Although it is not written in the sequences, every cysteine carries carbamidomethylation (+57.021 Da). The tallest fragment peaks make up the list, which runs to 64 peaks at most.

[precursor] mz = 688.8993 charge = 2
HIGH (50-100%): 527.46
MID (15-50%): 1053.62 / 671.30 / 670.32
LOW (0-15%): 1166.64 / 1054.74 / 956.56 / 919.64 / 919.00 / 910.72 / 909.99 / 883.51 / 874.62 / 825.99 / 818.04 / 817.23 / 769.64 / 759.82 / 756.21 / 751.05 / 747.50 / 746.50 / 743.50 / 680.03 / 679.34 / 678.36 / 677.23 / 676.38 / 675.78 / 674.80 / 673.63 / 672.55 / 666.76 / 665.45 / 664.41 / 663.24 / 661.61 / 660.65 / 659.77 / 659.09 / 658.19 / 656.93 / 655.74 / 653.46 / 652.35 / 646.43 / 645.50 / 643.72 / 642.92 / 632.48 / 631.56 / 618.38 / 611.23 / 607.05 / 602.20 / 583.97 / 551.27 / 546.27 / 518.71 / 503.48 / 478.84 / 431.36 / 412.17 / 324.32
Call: LPIPPLQDTLNR
Probability correct: 99%
Elemental formula: C62H105N17O18
Monoisotopic mass: 1375.7823 Da
Bond coverage: 6 of 11
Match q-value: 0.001
Order not fixed by the main ion series: L1-P2, P5-L6, T9-R12
Annotated peaks: {"324.32": "b3+", "478.84": "y8++", "503.48": "y4+", "527.46": "y9++", "583.97": "y10++", "618.38": "y5+", "631.56": "b6+", "680.03": "parent-H2O++", "746.50": "y6+", "747.50": "y6+ 13C", "874.62": "b8+", "956.56": "y8+", "1053.62": "y9+", "1054.74": "y9+ 13C"}

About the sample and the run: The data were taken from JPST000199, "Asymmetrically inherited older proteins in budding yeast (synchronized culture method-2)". The biological material was derived from Saccharomyces cerevisiae. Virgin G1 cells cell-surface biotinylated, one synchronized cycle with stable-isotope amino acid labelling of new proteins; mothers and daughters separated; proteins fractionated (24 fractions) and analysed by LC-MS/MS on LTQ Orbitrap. The proteins underwent trypsin digestion. These spectra were measured on LTQ Orbitrap. Low-resolution MS/MS; allow 0.5 m/z on fragment masses.